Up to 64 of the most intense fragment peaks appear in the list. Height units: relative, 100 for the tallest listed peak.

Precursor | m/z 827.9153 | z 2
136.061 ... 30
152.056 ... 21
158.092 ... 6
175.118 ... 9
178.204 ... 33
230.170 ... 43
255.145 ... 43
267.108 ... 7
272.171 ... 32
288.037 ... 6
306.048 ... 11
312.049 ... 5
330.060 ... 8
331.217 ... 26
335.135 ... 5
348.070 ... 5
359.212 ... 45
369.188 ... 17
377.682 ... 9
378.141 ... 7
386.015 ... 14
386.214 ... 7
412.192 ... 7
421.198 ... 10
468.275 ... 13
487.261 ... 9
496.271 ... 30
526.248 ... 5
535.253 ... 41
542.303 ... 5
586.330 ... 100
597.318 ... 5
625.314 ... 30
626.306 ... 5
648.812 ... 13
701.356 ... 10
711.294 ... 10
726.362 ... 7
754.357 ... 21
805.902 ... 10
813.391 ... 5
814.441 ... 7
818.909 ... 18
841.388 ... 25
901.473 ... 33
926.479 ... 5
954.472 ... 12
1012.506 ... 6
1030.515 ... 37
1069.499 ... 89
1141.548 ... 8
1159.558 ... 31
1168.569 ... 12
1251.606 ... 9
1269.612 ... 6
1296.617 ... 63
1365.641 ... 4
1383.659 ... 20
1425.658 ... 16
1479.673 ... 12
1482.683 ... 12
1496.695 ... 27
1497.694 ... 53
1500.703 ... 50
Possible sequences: {"[TMT6plex]-EHEESLDVTNPR": "99%"}
Mods: a TMT 6/10/11-plex tag on the N-terminus | Precursor error: -0.0 ppm | Explained intensity: 71% | Precursor neutral mass: 1653.816 Da | Order not fixed by the main ion series: none
Interpreted peaks: {"y1": 175.118, "y2": 272.171, "y3": 386.214, "y4": 487.261, "y5": 586.330, "y6": 701.356, "y7": 814.441, "y8": 901.473, "y9": 1030.515, "y10": 1159.558, "y11": 1296.617, "y11^2+": 648.812, "b1": 359.212, "b2": 496.271, "b3": 625.314, "b4": 754.357, "b5": 841.388, "b6": 954.472, "b7": 1069.499, "b7^2+": 535.253, "b8": 1168.569, "b9": 1269.612, "b10": 1383.659, "y1-17": 158.092, "y2-17": 255.145, "y3-17": 369.188, "y9-18": 1012.506, "y10-18": 1141.548, "b7-18^2+": 526.248, "b9-18": 1251.606, "b9-18^2+": 626.306, "b10-18": 1365.641, "a1": 331.217, "a2": 468.275, "a3": 597.318, "a4": 726.362, "a5": 813.391, "a6": 926.479, "p-18^2+": 818.909, "int. HE": 267.108, "cleaved tag": 230.170}

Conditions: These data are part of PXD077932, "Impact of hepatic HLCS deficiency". Species of origin: Mus musculus. Sample conditions: run type: fraction series; material: liver; genotype: Hlcs floxed; time: 24 h fasted; tmt mix: eGFP-injected control and iCre-injected Hlcs liver knockout; fraction: 18. Cleaved with trypsin. MS2 spectra: HCD, acquired on Orbitrap Fusion Lumos.